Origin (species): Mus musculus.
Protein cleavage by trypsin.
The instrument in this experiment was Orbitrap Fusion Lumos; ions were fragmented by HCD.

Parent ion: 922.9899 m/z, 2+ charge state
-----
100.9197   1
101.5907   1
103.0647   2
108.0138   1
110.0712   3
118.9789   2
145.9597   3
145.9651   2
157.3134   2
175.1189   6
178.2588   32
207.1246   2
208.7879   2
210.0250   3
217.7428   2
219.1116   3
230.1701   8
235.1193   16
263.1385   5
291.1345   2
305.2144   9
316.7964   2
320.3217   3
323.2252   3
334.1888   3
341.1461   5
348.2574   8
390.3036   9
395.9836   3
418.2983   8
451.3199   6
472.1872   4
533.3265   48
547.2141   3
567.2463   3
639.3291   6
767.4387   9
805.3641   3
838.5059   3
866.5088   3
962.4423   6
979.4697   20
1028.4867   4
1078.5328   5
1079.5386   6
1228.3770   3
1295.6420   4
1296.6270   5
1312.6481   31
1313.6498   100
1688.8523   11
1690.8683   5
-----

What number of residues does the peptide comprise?
Number of residues: 13.

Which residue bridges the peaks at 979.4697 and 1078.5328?
Measured gap 99.0631 versus residue mass 99.0684: a match to valine (V).

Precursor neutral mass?
Evaluating 2 × (m/z − 1.00728) gives 1843.965 Da.

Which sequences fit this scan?
  [+304.2071]-IDPHVPNEMLYGR, 99%

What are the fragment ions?
110.0712 immonium H; 175.1189 y1; 305.2144 whole tag; 334.1888 internal PHV; 341.1461 internal PNE; 390.3036 a1; 418.2983 b1; 472.1872 internal PNEM; 533.3265 b2; 639.3291 y5; 767.4387 b4; 838.5059 a5; 866.5088 b5; 962.4423 y8-NH3; 979.4697 y8; 1078.5328 y9; 1079.5386 y9 isotope; 1312.6481 y11

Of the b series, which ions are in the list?
b1, b2, b4 and b5.

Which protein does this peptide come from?
Glutathione S-transferase LANCL1 (Lancl1, O89112), residues 143 to 155.